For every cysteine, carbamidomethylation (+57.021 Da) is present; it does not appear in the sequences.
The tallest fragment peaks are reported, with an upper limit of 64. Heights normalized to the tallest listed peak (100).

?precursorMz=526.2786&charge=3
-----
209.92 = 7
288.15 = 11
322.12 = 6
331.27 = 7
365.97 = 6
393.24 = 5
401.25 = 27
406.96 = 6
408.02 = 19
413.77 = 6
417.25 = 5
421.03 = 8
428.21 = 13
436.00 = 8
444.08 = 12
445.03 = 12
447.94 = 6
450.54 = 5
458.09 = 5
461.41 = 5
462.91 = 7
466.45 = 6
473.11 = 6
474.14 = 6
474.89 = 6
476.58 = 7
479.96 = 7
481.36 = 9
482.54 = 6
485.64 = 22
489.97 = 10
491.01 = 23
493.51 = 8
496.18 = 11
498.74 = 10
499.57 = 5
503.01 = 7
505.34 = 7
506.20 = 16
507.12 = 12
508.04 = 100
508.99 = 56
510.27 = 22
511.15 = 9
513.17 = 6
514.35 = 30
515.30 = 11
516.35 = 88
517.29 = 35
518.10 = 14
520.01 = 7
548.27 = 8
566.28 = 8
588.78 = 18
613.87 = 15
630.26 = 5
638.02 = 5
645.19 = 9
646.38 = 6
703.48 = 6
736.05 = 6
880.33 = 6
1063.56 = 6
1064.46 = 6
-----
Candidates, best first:
1. VAYDDGDVEVLLLR - 0.90
PTMs: none
Formula: C70H113N17O24
Calculated monoisotopic mass: 1575.8144 Da
Explained intensity: 13%
Backbone bonds with an ion: 3 of 13
Measured neutral mass: 1575.814 Da
Residues the ladder does not order: V1-V10, L13-R14
Fragment annotation:
288.15 y2
401.25 y3
514.35 y4
1063.56 b10
588.78 b11^2
645.19 b12^2
515.30 y4 13C

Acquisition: Enzyme used for proteolysis: trypsin. The fragments were produced by CID. Fragment m/z values are accurate only to about 0.5.